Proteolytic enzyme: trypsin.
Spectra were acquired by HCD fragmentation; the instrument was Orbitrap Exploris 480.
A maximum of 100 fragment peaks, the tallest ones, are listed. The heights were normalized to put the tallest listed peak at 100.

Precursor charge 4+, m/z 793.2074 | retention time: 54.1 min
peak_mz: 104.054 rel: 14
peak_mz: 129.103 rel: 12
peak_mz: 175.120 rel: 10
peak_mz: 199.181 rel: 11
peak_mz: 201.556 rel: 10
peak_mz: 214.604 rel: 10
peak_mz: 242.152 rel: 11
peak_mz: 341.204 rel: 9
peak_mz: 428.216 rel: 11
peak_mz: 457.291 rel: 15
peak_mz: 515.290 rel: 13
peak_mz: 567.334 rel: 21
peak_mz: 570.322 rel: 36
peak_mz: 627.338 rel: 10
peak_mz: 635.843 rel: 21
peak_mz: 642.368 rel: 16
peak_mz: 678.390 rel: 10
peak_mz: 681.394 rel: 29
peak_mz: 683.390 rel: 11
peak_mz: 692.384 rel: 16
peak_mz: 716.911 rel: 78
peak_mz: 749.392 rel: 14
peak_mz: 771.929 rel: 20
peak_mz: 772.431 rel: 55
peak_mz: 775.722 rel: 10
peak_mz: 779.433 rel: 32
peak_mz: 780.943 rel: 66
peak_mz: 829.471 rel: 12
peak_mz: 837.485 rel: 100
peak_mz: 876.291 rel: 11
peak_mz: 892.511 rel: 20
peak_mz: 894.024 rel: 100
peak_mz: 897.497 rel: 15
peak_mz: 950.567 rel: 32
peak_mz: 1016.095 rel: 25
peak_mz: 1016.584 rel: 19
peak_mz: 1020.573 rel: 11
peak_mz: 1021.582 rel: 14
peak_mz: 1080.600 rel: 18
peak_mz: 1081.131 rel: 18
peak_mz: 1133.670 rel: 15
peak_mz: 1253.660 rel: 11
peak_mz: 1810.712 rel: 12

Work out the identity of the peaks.
y(1) +R (175.120), y(4) +PGK (457.291), y(6) +AN (642.368), y(7) +H (779.433), y(8) +L (892.511), y(9) +Q (1020.573), y(10) +L (1133.670), y(10)^2 (567.334), y(12)^2 +EV (681.394), y(13)^2 +A (716.911), y(14)^2 +Q (780.943), y(15)^2 +L (837.485), y(16)^2 +L (894.024), y(17)^2 +I (950.567), y(18)^2 +M (1016.095), y(19)^2 +E (1080.600), b(8) (897.497), b(10)^2 +LE (570.322), b(11)^2 +M (635.843), b(12)^2 +I (692.384), y(14)-18^2 (771.929), y(14)-17^2 (772.431), b(11)-17 (1253.660), b(11)-17^2 (627.338), b(12)-18^2 (683.390), internal LQ (242.152), internal QAEV (428.216), immonium M (104.054)

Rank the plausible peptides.
QKLGLDELLEMILLQAEVLQLHANPGKR - secure, 99%